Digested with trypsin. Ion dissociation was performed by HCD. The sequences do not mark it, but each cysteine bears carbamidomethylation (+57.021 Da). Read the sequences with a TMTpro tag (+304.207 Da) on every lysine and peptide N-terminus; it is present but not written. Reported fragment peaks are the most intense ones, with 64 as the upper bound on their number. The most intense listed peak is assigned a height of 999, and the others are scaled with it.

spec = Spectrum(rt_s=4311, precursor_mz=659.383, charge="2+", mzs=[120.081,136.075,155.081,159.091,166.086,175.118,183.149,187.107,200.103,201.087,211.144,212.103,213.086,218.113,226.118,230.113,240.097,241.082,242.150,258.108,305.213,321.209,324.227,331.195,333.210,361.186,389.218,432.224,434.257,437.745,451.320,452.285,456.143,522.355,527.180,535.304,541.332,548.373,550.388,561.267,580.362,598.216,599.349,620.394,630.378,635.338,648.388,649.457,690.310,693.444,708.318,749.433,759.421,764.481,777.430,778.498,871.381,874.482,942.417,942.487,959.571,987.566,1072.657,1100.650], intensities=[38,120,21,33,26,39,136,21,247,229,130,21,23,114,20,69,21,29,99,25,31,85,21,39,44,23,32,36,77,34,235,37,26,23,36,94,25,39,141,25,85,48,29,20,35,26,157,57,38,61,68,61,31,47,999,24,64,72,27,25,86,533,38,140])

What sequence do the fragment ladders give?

The 2+ precursor ion, m/z 659.383, has neutral mass 1316.751 Da.

Here is the y series, read from the C-terminus and starting from water plus a proton (19.018):
y2 218.113: +199.095 = a gap that fits A + Q (order open)
y3 331.195: +113.082 = L/I
y5 541.332: +210.137 = a gap that fits L/I + P (order open)
The whole peptide (MH+) lies 776.43 above the last y ion, matching residues left unassigned

b ladder (N-terminus first), start = proton (1.007):
b1 434.257: +433.250 = E with the terminal +304.21
b2 535.304: +101.047 = T
b3 648.388: +113.084 = L/I
b4 777.430: +129.042 = E
b5 874.482: +97.052 = P
b6 987.566: +113.084 = L/I
b7 1100.650: +113.084 = L/I
Delta mass, final b ion to full peptide (MH+ minus water): 199.10 = a gap that fits A + Q (order open)

What the steps support is ETLEPLL[199.095]; they leave the rest open. L stands for leucine or isoleucine, which have the same mass.

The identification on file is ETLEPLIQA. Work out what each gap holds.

Gap 199.095 -> QA (199.096)
Peptide mass: 1316.751 Da (calculated).

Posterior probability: 0.99
Interpreted peaks: int. PL-CO at 183.149 | y(2)-H2O at 200.103 | y(2)-NH3 at 201.087 | int. PL at 211.144 | y(2) at 218.113 | int. IQ at 242.150 | intact tag at 305.213 | int. PLI at 324.227 | y(3) at 331.195 | b(1) at 434.257 | int. PLIQ at 452.285 | b(2) at 535.304 | y(5) at 541.332 | a(3) at 620.394 | b(3)-H2O at 630.378 | b(3) at 648.388 | a(4) at 749.433 | b(4)-H2O at 759.421 | b(4) at 777.430 | b(5) at 874.482 | a(6) at 959.571 | b(6) at 987.566 | a(7) at 1072.657 | b(7) at 1100.650